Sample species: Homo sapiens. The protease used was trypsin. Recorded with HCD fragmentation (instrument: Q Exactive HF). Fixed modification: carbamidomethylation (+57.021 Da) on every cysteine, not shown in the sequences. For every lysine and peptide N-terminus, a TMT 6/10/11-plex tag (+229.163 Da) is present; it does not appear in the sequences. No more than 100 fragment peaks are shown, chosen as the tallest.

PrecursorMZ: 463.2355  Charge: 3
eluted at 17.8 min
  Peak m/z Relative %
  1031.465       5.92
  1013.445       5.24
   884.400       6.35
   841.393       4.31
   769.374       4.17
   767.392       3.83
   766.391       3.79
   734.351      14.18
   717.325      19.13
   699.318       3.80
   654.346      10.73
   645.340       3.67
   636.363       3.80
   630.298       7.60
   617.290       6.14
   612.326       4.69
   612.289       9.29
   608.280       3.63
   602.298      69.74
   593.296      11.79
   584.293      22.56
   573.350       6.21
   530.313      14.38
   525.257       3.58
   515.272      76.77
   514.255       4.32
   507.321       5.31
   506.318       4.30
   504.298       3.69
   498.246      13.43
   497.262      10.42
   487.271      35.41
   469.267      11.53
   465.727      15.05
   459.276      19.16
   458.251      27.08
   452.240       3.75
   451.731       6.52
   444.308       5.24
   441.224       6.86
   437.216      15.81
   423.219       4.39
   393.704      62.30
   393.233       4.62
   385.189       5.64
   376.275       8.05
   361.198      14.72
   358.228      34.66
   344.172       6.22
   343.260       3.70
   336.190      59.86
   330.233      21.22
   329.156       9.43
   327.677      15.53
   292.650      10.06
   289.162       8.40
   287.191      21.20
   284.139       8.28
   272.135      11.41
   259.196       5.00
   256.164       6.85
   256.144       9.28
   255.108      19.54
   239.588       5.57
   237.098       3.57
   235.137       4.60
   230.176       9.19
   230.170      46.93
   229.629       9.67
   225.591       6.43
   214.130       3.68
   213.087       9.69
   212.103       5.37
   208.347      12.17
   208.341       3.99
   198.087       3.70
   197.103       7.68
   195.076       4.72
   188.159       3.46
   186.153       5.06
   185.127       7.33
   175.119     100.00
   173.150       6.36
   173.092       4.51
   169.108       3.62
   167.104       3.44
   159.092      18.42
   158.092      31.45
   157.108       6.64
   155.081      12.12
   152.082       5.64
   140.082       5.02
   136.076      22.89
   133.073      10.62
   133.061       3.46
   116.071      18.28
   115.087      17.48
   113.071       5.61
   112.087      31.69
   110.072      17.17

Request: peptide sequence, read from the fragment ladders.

Precursor record: m/z 463.2355 | charge 3+ | neutral mass 1386.685 Da.

Reading the y ions from the C-terminus, with water plus a proton (19.018) as the start:
y1 175.119: +156.101 = R
y2 361.198: +186.079 = W
y3 458.251: +97.053 = P
y4 515.272: +57.021 = G
The whole peptide (MH+) lies 872.42 above the last y ion, matching a gap that this step does not resolve

From a start of one proton (1.007), the b ions read from the N-terminal end:
b1 287.191: +286.184 = G with the terminal +229.16
b2 358.228: +71.037 = A
b3 487.271: +129.043 = E
b4 602.298: +115.027 = D
b5 717.325: +115.027 = D

Between the cleavages of b 717.325 and y 515.272, by the precursor mass: 156.10 = R

Result: GAEDDRGPWR, 1386.684 Da (calculated).

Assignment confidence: firm, 99%
Marked peaks: y1 = 175.119, y2 = 361.198, y3 = 458.251, y3(2+) = 229.629, y4 = 515.272, y5(2+) = 336.190, y6(2+) = 393.704, b1 = 287.191, b2 = 358.228, b3 = 487.271, b4 = 602.298, b5 = 717.325, b6(2+) = 437.216, b7(2+) = 465.727, b8(2+) = 514.255, y1-H2O = 157.108, y1-NH3 = 158.092, y2-NH3 = 344.172, y3-NH3 = 441.224, y4-H2O = 497.262, y4-NH3 = 498.246, y5-NH3 = 654.346, y5-NH3(2+) = 327.677, y6-NH3 = 769.374, y6-NH3(2+) = 385.189, y7-NH3 = 884.400, y8-NH3 = 1013.445, b4-H2O = 584.293, b5-H2O = 699.318, a1 = 259.196, a2 = 330.233, a3 = 459.276, GP internal = 155.081, RG internal = 214.130, PW-CO internal = 256.144, DR internal = 272.135, PW internal = 284.139, DRG internal = 329.156, R-NH3 immonium = 112.087, W immonium = 159.092, intact tag = 230.170